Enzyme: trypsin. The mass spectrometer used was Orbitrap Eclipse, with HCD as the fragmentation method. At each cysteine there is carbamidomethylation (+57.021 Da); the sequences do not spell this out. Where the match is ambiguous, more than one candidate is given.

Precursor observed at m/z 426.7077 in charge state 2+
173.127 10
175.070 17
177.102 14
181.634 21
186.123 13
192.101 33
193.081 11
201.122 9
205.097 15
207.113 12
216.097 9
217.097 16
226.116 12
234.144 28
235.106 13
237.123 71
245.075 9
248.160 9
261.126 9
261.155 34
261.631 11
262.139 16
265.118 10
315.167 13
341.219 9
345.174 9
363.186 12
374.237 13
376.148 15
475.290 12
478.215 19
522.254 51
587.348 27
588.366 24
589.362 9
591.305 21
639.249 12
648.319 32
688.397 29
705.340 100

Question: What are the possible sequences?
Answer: FGGIDESK
Match probability: 99%

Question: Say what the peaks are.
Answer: {"177.10": "a2", "205.10": "b2", "234.14": "y2", "345.17": "y3-H2O", "363.19": "y3", "478.22": "y4", "591.31": "y5", "648.32": "y6", "705.34": "y7"}

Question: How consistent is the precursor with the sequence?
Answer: With a calculated m/z of 426.7085, the error comes to -1.9 ppm.